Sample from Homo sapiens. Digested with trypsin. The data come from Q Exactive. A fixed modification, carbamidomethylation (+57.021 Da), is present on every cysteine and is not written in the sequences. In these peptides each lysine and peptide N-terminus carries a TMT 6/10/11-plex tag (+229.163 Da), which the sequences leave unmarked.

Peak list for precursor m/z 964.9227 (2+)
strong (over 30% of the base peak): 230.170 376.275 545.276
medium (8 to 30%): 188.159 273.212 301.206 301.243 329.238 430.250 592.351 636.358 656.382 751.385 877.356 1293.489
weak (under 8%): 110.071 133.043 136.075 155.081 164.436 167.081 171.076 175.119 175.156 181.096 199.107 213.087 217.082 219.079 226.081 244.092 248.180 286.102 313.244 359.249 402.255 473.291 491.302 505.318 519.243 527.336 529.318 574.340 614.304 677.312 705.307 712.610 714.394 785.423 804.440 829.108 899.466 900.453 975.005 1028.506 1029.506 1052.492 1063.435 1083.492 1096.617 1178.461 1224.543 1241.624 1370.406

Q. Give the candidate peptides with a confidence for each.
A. AEDCGDWDDMEK, 99%

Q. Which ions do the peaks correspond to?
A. y1 = 376.275, y2 = 505.318, y3 = 636.358, y4 = 751.385, y6 = 1052.492, y8 = 1224.543, b1 = 301.206, b2 = 430.250, b3 = 545.276, b4 = 705.307, b6 = 877.356, b7 = 1063.435, b8 = 1178.461, b9 = 1293.489, y1-NH3 = 359.249, a1 = 273.212, a2 = 402.255, a4 = 677.312, C(cam) immonium = 133.043, cleaved tag = 230.170

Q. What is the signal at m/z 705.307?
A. Ion: b4. m/z: 705.307. Corresponds to the first 4 residues (AEDC), charge 1+.

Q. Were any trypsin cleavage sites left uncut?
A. No.

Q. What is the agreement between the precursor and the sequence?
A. The calculated m/z equals 964.9240; accordingly, the error equals -1.3 ppm.